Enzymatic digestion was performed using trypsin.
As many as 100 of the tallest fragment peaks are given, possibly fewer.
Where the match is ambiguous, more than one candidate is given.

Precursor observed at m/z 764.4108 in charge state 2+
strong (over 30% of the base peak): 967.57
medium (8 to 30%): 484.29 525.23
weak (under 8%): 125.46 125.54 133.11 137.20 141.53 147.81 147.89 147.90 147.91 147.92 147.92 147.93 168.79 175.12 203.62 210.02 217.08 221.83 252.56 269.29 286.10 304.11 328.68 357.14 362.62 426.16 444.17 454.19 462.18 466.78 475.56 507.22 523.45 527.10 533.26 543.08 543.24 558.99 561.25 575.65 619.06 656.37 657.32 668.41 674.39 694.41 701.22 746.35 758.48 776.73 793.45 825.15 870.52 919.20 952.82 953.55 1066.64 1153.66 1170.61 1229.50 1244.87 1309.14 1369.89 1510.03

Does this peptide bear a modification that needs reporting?
Modifications to report: none.

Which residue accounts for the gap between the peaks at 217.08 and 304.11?
They sit 87.03 apart, and that matches serine (S) (residue mass 87.03).

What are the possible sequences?
#1 SESASVPPVAQTAKR	99%

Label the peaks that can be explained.
175.12 is y1; 217.08 is b2; 286.10 is b3-H2O; 304.11 is b3; 357.14 is b4-H2O; 444.17 is b5-H2O; 462.18 is b5; 484.29 is y9^2; 533.26 is a6; 543.24 is b6-H2O; 561.25 is b6; 656.37 is y13^2; 674.39 is y6; 870.52 is y8; 967.57 is y9; 1066.64 is y10; 1153.66 is y11

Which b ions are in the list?
b2, b3, b5 and b6.